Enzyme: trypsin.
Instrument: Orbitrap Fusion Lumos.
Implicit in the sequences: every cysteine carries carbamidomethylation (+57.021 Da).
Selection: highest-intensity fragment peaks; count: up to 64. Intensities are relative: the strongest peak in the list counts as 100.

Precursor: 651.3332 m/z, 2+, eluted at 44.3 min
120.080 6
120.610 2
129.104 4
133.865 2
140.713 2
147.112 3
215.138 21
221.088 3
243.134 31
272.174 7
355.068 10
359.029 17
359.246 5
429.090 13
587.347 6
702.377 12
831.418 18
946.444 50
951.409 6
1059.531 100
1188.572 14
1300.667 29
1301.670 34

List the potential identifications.
IELDEDEVLAR
Probability correct: 0.99
Alternatives: none in contention

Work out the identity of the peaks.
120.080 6 ?
120.610 2 ?
129.104 4 ?
133.865 2 ?
140.713 2 ?
147.112 3 ?
215.138 21 a2
221.088 3 ?
243.134 31 b2
272.174 7 ?
355.068 10 ?
359.029 17 ?
359.246 5 ?
429.090 13 ?
587.347 6 y5
702.377 12 y6
831.418 18 y7
946.444 50 y8
951.409 6 ?
1059.531 100 y9
1188.572 14 y10
1300.667 29 ?
1301.670 34 ?

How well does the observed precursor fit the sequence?
The error is +0.6 ppm relative to the theoretical m/z of 651.3328.